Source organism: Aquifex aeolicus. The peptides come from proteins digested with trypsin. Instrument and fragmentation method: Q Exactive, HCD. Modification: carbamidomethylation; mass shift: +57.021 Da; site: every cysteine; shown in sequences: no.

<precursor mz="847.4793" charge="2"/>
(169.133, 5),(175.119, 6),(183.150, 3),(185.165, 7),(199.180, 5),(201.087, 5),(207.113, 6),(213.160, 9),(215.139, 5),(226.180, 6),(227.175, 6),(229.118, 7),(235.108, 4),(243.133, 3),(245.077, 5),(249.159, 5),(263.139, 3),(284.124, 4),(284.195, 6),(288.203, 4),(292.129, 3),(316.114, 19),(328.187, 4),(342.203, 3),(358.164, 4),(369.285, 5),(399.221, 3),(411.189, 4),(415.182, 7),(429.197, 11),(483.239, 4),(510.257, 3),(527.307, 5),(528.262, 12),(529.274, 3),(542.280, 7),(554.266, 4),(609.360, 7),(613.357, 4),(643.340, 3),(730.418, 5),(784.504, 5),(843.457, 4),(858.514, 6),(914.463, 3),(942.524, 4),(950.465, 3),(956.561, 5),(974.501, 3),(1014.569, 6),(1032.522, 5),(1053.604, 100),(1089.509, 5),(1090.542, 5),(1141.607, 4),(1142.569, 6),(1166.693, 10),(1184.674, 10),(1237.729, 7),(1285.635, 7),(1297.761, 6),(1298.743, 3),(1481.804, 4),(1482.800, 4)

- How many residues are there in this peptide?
  Residue count: 16.

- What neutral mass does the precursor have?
  It is 1692.944 Da, since (m/z − 1.00728) × 2 gives that value.

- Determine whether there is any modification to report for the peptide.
  No, there is none to report.

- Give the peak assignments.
  - y1, 175.12
- a2, 185.17
- internal LL-CO, 199.18
- internal EA, 201.09
- b2, 213.16
- internal LL, 227.18
- internal LD, 229.12
- internal DE, 245.08
- y2, 288.20
- internal DEA, 316.11
- b3, 328.19
- internal LDE, 358.16
- internal LDEA, 429.20
- b5-H2O, 510.26
- y10++, 527.31
- b5, 528.26
- y7, 784.50
- y9, 956.56
- y10, 1053.60
- y11, 1166.69
- y12, 1237.73
- y14, 1481.80
- y14 isotope, 1482.80

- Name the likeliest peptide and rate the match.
  VLDEALPGDNIGVLLR - firm, 99%

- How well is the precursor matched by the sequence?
  Referenced to the computed m/z of 847.4778, the error is +1.8 ppm.

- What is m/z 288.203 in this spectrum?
  m/z 288.203 represents y2, namely the last 2 residues (LR), charge 1+.

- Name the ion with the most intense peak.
  The ion at m/z 1053.604 is y10, corresponding to the last 10 residues (PGDNIGVLLR), charge 1+.